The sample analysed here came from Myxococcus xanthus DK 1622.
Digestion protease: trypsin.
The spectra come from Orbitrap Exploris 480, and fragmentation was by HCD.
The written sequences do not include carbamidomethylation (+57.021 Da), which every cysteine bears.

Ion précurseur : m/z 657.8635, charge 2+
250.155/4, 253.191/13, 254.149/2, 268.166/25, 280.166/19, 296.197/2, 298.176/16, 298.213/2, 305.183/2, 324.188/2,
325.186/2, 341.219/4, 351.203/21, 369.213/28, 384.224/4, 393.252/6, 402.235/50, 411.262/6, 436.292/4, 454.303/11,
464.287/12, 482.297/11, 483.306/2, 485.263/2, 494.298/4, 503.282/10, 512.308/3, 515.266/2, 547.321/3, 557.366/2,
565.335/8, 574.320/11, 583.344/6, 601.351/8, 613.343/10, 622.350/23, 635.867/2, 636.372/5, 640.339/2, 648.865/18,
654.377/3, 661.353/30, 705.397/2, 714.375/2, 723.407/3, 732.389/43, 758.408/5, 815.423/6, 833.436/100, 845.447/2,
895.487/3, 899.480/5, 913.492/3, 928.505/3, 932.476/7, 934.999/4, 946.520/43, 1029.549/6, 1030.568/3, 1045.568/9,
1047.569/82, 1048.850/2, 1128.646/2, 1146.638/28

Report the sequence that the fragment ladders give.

The precursor is at m/z 657.8635, its charge is 2+, and its neutral mass is 1313.712 Da.

Beginning at water plus a proton (19.018), read the y ions from the C-terminus:
y 305.183: +286.165 = a gap, left open
y 402.235: +97.052 = P
y 503.282: +101.047 = T
y 574.320: +71.038 = A
y 661.353: +87.033 = S
y 732.389: +71.036 = A
y 833.436: +101.047 = T
y 946.520: +113.084 = L/I
y 1047.569: +101.049 = T
y 1146.638: +99.069 = V
Remaining mass between the last y ion and MH+: 168.08 = tentatively A + P, order unknown

From the N-terminus, the b series, with one proton (1.007) as its origin:
b 268.166: +267.159 = a gap, left open
b 369.213: +101.047 = T
b 482.297: +113.084 = L/I
b 583.344: +101.047 = T
b 654.377: +71.033 = A
b 913.492: +259.115 = tentatively C(+57.02) + V, or M + Q, order unknown

So far the sequence reads {168.08}VTLTASATP{286.165}, with masses in place of the unread parts. Each L may be isoleucine.

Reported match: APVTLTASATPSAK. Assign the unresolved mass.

AP weighs 168.090, for the gap of 168.08.
SAK weighs 286.164, for the gap of 286.165.
Calculated mass 1313.719 Da; observed 1313.712 Da.

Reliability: 99%
Assigned peaks: y3 305.18, y4 402.24, y5 503.28, y6 574.32, y7 661.35, y8 732.39, y9 833.44, y10 946.52, y11 1047.57, y12 1146.64, y13²⁺ 622.35, b3 268.17, b4 369.21, b5 482.30, b6 583.34, b7 654.38, b10 913.49, y4-H2O 384.22, y8-H2O 714.38, y9-H2O 815.42, y10-H2O 928.51, y11-H2O 1029.55, y13-H2O²⁺ 613.34, b3-H2O 250.16, b4-H2O 351.20, b5-H2O 464.29, b6-H2O 565.34, b7-H2O 636.37, b8-H2O 723.41, b10-H2O 895.49, a4 341.22, a5 454.30, precursor-H2O²⁺ 648.87, int PVT-H2O 280.17, int PVT 298.18, int PVTL 411.26, int PVTLT 512.31